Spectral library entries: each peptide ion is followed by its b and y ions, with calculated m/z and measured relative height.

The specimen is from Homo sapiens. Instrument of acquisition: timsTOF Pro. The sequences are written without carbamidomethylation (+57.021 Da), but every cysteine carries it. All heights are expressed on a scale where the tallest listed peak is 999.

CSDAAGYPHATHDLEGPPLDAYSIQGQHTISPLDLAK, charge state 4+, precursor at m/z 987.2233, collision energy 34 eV
363.0969 | 383 b3
434.1340 | 534 b4
446.2609 | 349 y4
505.1711 | 534 b5
547.8138 | 407 y10 2+
562.1926 | 534 b6
692.2728 | 488 b13 2+
725.2559 | 674 b7
748.8148 | 290 b14 2+
813.3361 | 859 b15 2+
822.3087 | 116 b8
841.8468 | 523 b16 2+
885.9729 | 941 y16 2+
995.4416 | 999 b19 2+
1035.5470 | 523 y19 2+
1052.9551 | 662 b20 2+
1131.4524 | 244 b11
1132.5997 | 128 y21 2+
1161.1105 | 581 y22 2+
1282.1737 | 534 y24 2+
1339.6873 | 116 y25 2+
1611.3149 | 116 y30 2+

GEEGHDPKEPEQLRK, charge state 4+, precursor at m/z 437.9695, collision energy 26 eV
272.6819 | 403 y4 2+
303.2139 | 596 y2
385.7296 | 902 y6 2+
416.2980 | 685 y3
450.2509 | 242 y7 2+
490.2094 | 644 b9 2+
510.1943 | 210 b5
514.2984 | 596 y8 2+
544.3566 | 491 y4
562.8248 | 548 y9 2+
620.3383 | 306 y10 2+
625.2213 | 999 b6
673.3992 | 508 y5
770.4519 | 443 y6
899.4945 | 282 y7
1027.5895 | 354 y8
1124.6422 | 266 y9

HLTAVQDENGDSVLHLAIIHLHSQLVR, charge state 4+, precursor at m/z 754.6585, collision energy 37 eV
251.1503 | 525 b2
352.1979 | 237 b3
370.2141 | 424 y6 2+
387.2714 | 316 y3
423.2350 | 546 b4
426.7561 | 639 y7 2+
447.7194 | 374 b8 2+
495.2856 | 934 y8 2+
515.3300 | 338 y4
522.3035 | 489 b5
533.2516 | 331 b10 2+
551.8276 | 230 y9 2+
590.7651 | 316 b11 2+
602.3621 | 367 y5
608.3697 | 359 y10 2+
643.8882 | 302 y11 2+
650.3621 | 367 b6
683.8153 | 237 b13 2+
700.4302 | 999 y12 2+
739.4210 | 668 y6
740.3574 | 237 b14 2+
765.3890 | 316 b7
768.9597 | 740 y13 2+
808.8868 | 410 b15 2+
825.5018 | 187 y14 2+
852.5050 | 216 y7
865.4288 | 316 b16 2+
875.0359 | 273 y15 2+
894.4316 | 532 b8
900.9474 | 201 b17 2+
918.5519 | 230 y16 2+
957.4894 | 251 b18 2+
976.0654 | 323 y17 2+
989.5639 | 172 y8
1004.5762 | 410 y18 2+
1014.0314 | 288 b19 2+
1061.5977 | 194 y19 2+
1065.4960 | 230 b10
1082.5609 | 539 b20 2+
1102.6479 | 165 y9
1126.1189 | 374 y20 2+
1180.5229 | 86 b11
1183.6324 | 474 y21 2+
1215.7321 | 410 y10
1247.6617 | 165 y22 2+
1267.5549 | 158 b12
1286.7692 | 496 y11
1297.1959 | 208 y23 2+
1399.8533 | 72 y12

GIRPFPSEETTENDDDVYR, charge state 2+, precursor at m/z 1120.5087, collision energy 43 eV
338.1823 | 999 y2
437.2507 | 344 y3
552.2776 | 425 y4
667.3046 | 413 y5
896.3745 | 115 y7
1114.5527 | 413 b10
1215.6005 | 126 b11
1573.7129 | 115 b14

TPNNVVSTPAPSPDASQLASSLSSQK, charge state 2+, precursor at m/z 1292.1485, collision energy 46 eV
449.2354 | 418 y4
526.2620 | 343 b5
562.3195 | 522 y5
625.3304 | 149 b6
649.3515 | 328 y6
712.3624 | 805 b7
736.3835 | 492 y7
807.4207 | 790 y8
813.4101 | 328 b8
910.4629 | 999 b9
981.5000 | 671 b10
1135.5953 | 760 y11
1165.5848 | 149 b12
1206.6324 | 775 y12

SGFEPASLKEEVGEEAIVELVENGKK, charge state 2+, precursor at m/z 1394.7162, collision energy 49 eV
421.1718 | 999 b4
518.2245 | 500 b5
575.3148 | 250 y5
916.5098 | 250 y8
1046.5153 | 300 b10

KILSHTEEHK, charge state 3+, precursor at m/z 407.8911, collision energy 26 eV
284.1717 | 865 y2
390.6854 | 695 y6 2+
413.2143 | 999 y3
434.2014 | 707 y7 2+
490.7434 | 658 y8 2+
547.2855 | 853 y9 2+
643.3046 | 244 y5
867.3955 | 719 y7
980.4796 | 256 y8

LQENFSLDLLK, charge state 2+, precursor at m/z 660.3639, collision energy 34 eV
242.1499 | 599 b2
260.1969 | 123 y2
371.1925 | 283 b3
373.2809 | 107 y3
485.2354 | 166 b4
488.3079 | 251 y4
601.3920 | 769 y5
632.3038 | 155 b5
688.4240 | 999 y6
719.3359 | 53 b6
832.4199 | 144 b7
835.4924 | 283 y7
947.4469 | 139 b8
949.5353 | 155 y8
1060.5310 | 385 b9
1078.5779 | 283 y9
1206.6365 | 53 y10

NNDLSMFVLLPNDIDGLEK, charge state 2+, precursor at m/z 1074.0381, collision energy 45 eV
229.0931 | 246 b2
276.1554 | 516 y2
344.1201 | 389 b3
446.2609 | 698 y4
457.2041 | 507 b4
544.2361 | 476 b5
561.2878 | 428 y5
674.3719 | 95 y6
675.2767 | 182 b6
789.3989 | 79 y7
822.3451 | 325 b7
921.4135 | 389 b8
1000.4946 | 999 y9
1034.4976 | 357 b9
1113.5786 | 571 y10
1147.5817 | 182 b10
1226.6627 | 357 y11
1325.7311 | 174 y12
1472.7996 | 428 y13
1690.8721 | 159 y15

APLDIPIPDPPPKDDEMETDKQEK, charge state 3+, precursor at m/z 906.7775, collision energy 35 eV
282.1812 | 583 b3
397.2082 | 179 b4
510.2922 | 549 b5
532.3090 | 81 y4
607.3450 | 191 b6
626.7717 | 139 y10 2+
720.4291 | 219 b7
748.3835 | 254 y6
845.3854 | 266 y14 2+
893.9118 | 999 y15 2+
921.4531 | 352 b17 2+
932.5088 | 612 b9
999.9517 | 202 y17 2+
1105.0201 | 554 y19 2+
1161.5621 | 248 y20 2+
1219.0756 | 219 y21 2+